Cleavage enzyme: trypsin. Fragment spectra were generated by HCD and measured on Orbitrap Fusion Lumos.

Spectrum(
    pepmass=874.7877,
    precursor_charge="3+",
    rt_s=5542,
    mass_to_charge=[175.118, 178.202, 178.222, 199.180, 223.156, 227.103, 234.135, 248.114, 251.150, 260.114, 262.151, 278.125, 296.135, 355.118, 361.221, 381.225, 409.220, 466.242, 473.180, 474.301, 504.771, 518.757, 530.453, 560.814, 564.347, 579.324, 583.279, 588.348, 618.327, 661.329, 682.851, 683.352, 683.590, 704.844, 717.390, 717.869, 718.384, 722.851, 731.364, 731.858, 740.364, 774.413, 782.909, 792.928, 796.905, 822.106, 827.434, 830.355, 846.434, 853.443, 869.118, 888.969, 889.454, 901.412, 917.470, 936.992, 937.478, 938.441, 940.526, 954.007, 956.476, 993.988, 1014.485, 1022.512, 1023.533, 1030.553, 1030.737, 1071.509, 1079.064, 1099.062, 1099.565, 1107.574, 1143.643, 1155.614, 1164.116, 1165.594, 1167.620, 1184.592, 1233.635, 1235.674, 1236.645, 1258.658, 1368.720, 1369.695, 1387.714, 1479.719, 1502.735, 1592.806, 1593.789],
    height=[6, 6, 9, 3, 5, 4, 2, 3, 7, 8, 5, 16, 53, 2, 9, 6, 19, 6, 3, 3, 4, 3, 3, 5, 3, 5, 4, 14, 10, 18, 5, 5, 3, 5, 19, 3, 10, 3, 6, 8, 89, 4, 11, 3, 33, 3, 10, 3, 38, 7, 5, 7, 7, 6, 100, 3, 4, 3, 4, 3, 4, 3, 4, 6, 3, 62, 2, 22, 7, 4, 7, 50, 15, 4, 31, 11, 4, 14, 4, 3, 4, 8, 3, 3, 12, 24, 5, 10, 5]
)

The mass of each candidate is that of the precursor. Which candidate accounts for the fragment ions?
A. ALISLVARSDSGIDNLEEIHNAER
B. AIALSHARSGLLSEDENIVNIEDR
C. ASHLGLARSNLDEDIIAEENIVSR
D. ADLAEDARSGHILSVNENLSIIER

Select C (ASHLGLARSNLDEDIIAEENIVSR).

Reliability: 99%
Assigned peaks:
ion	m/z
y1	175.118
int(HL-CO)	223.156
int(HL)	251.150
y2	262.151
b3-H2O	278.125
b3	296.135
y3	361.221
a4	381.225
b4	409.220
b5	466.242
y4	474.301
b11++	560.814
b6	579.324
y5	588.348
b12++	618.327
b13++	682.851
b13++ M+1	683.352
y6	717.390
b14-H2O++	731.364
b14-NH3++	731.858
b14++	740.364
b15++	796.905
y7	846.434
b16++	853.443
precursor-NH3+++	869.118
b17++	888.969
y8	917.470
y18++	1022.512
y9	1030.553
y19++	1079.064
y20-NH3++	1099.062
y20-NH3++ M+1	1099.565
y20++	1107.574
y10	1143.643
y21-NH3++	1155.614
y21++	1164.116
y11	1258.658
y12-H2O	1369.695
y12	1387.714
b14	1479.719
y13	1502.735
b15	1592.806